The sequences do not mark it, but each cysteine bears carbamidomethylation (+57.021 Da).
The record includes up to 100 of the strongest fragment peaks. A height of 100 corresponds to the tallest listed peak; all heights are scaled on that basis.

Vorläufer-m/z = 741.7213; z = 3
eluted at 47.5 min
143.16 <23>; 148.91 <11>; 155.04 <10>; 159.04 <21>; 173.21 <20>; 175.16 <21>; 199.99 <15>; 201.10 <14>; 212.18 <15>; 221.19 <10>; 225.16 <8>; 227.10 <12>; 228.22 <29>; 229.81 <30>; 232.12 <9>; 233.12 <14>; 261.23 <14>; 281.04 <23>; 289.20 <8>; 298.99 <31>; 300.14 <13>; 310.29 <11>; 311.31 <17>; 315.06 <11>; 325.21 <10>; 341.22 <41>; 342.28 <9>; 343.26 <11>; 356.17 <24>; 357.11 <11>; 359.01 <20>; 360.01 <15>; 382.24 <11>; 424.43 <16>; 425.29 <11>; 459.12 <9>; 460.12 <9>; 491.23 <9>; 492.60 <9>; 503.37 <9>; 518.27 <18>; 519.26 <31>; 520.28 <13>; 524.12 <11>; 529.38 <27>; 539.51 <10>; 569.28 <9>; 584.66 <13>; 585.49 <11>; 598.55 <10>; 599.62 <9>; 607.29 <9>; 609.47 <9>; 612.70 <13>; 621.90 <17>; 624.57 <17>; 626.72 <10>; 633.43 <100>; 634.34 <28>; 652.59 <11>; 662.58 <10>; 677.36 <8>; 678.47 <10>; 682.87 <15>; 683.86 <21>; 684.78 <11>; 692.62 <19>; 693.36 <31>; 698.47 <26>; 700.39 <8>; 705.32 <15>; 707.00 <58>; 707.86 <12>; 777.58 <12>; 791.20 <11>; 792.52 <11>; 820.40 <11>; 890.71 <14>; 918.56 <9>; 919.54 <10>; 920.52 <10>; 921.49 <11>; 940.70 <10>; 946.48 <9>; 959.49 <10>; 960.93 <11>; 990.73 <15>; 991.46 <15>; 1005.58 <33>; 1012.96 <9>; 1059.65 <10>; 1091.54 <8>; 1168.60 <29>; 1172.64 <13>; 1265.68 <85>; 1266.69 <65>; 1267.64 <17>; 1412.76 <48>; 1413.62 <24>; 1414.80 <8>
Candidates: {"AASLQNLIFPYDDMDKLIR": "near certain"}
Molecular formula: C100H159N25O30S
Calculated mass: 2222.1405 Da
Precursor mass error: +0.7 ppm
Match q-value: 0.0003
Neutral mass: 2222.142 Da
Residues the ladder does not order: S3-L4, Q5-L7, D12-D15, K16-I18
What each peak is: 633.43 [y10²⁺], 1265.68 [y10], 1266.69 [y10 13C], 707.00 [y11²⁺], 1412.76 [y11], 1005.58 [y8], 519.26 [b10-H2O²⁺], 1168.60 [y9], 529.38 [y4], 698.47 [b7], 1413.62 [y11 13C], 143.16 [b2], 175.16 [y1], 212.18 [b3-H2O], 343.26 [b4], 325.21 [b4-H2O]

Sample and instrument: Organism(s): Arabidopsis thaliana. Experimental condition: treatment: CLE45 peptide; material: seedlings; dose: 20 nM; time: 2 h treatment; extract: anti-GFP immunoprecipitate, MAKR5 gel band 60-100 kDa. The enzyme used for digestion was trypsin. Tandem mass spectra were obtained on Orbitrap Fusion. Expect fragment mass errors of up to 0.5 m/z.